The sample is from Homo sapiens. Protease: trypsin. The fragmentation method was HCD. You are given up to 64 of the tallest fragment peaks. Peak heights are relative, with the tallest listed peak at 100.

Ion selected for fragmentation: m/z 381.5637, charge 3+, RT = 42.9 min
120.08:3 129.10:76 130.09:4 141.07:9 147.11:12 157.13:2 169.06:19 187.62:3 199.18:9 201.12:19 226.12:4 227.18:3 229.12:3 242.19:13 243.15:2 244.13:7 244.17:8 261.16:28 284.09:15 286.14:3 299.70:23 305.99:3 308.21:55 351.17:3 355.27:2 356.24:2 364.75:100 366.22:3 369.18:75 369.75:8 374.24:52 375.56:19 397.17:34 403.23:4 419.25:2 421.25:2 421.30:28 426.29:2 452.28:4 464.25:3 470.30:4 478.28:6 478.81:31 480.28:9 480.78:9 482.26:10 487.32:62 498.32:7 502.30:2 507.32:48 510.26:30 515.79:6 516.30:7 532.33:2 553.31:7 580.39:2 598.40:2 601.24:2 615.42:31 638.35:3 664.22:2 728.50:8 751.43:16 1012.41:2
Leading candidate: EGDIIKILNK [0.99]
Modified residues: none; Chemical formula: C51H91N13O16; Bonds covered: 9 of 9; Protein's organism: Homo sapiens; Stretches of unproven order: none
Assignments:
y1+ 147.11
y2+ 261.16
y3+ 374.24
y3++ 187.62
y4+ 487.32
y4++ 244.17
y5+ 615.42
y5++ 308.21
y6+ 728.50
y6++ 364.75
y7++ 421.30
y8++ 478.81
y9++ 507.32
y1-H2O+ 129.10
y1-NH3+ 130.09
y2-H2O+ 243.15
y2-NH3+ 244.13
y4-NH3+ 470.30
y5-NH3+ 598.40
y5-NH3++ 299.70
y9-H2O++ 498.32
b2-H2O+ 169.06
b3-H2O+ 284.09
b4-H2O+ 397.17
b5-H2O+ 510.26
b6-H2O+ 638.35
b7-H2O+ 751.43
prec-H2O+++ 375.56
internal II-CO 199.18
internal DI-CO 201.12
internal II 227.18
internal DI 229.12
internal IK 242.19
internal GDI 286.14
internal IIK 355.27